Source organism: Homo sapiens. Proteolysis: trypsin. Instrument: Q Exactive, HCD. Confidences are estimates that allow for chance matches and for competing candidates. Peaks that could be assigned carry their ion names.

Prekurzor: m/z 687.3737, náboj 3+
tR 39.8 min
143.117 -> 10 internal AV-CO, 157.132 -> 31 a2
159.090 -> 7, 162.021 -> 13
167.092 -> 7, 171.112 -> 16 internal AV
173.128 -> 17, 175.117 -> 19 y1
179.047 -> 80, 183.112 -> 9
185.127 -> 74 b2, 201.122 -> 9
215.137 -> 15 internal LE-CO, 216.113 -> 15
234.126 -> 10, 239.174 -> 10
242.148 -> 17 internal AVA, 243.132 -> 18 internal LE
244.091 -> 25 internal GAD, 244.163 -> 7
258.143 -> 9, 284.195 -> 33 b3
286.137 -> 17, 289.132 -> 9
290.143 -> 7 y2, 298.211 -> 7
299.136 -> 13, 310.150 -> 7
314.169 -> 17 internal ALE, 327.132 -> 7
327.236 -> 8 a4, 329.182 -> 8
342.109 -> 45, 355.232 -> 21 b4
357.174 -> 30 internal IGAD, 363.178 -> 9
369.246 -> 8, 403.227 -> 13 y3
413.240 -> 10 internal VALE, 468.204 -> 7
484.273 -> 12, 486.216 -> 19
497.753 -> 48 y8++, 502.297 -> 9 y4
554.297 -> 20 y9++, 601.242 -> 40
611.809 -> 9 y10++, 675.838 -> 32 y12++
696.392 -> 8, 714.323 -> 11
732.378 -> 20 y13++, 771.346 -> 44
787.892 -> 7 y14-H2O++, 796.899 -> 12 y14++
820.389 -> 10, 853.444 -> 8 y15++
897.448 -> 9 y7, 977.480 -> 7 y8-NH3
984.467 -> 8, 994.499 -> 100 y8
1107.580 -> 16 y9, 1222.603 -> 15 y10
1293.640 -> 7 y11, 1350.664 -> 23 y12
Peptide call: IAVALEIGADLPSNH[+57.0215]VIDR 70%
Measured neutral mass: 2059.099 Da